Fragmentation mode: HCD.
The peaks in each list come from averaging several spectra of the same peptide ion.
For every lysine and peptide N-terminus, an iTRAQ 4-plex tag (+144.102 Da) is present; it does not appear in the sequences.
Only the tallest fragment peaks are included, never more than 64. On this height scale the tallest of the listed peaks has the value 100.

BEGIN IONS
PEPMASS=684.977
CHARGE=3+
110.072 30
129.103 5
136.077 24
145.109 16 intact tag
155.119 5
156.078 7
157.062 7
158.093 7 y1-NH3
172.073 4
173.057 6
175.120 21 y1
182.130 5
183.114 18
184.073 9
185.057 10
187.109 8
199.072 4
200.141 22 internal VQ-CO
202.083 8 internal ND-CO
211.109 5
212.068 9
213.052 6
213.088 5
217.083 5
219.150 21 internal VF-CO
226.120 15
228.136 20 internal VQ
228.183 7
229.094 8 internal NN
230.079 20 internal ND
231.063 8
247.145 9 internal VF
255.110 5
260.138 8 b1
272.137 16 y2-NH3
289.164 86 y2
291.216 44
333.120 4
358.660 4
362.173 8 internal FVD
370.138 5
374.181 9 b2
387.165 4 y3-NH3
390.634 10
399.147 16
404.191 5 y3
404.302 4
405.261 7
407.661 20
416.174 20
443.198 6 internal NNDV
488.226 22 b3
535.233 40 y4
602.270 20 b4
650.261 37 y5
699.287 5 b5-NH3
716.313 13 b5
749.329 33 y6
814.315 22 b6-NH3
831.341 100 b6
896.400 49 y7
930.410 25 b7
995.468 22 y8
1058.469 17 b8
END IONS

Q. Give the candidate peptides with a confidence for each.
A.
  DNNNNDVQVFVDMDNR (prob. 0.99)

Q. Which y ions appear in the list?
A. y1, y2, y3, y4, y5, y6, y7 and y8.

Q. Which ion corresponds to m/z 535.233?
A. The identity of the m/z 535.233 peak is y4: the last 4 residues (MDNR), charge 1+.